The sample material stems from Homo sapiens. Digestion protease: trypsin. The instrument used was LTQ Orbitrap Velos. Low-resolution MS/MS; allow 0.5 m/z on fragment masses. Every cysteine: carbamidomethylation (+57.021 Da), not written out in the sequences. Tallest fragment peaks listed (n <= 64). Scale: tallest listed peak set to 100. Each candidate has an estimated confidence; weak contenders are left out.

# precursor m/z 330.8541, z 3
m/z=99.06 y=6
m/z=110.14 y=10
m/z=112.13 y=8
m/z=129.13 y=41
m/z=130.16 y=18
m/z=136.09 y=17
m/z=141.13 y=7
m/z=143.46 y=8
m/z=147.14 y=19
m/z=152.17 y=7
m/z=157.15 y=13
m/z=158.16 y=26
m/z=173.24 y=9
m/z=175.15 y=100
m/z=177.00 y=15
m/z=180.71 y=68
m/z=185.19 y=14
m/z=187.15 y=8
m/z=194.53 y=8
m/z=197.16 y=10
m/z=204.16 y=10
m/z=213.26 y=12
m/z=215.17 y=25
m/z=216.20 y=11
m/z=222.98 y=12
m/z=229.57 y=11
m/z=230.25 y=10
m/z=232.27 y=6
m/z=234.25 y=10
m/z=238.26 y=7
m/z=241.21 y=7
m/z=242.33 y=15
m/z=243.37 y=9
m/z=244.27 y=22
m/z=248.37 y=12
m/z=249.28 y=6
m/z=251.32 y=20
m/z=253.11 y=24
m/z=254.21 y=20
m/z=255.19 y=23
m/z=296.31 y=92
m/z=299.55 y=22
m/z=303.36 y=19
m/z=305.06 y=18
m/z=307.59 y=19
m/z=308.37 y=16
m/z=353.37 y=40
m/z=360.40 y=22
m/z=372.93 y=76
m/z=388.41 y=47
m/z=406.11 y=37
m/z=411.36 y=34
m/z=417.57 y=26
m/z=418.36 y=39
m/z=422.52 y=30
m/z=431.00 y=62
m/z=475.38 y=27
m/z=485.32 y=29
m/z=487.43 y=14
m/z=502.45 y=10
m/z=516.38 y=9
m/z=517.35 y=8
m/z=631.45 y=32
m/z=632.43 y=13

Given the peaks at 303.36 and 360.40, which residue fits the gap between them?
The interval measures 57.04 and matches glycine (G), residue mass 57.02.

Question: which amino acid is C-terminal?
Arginine, symbol R.

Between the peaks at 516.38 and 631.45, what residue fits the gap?
Between the peaks lies a gap of 115.07, matching aspartate (D), for which the residue mass is 115.03.

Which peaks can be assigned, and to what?
175.15 -> y1, 303.36 -> y2, 152.17 -> y2(2+), 360.40 -> y3, 180.71 -> y3(2+), 475.38 -> y4, 238.26 -> y4(2+), 353.37 -> b3, 516.38 -> b4, 631.45 -> b5, 158.16 -> y1-NH3, 129.13 -> a1, 136.09 -> Imm-Y, 632.43 -> b5 M+1

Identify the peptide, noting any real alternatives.
RPVYDGKR
Certainty: 99%

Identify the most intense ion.
m/z 175.15 corresponds to y1, i.e. the last residue (R), charge 1+.

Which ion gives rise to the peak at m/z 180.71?
The ion y3(2+) gives the peak at m/z 180.71; it corresponds to the last 3 residues (GKR), charge 2+.

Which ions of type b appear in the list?
b3, b4 and b5.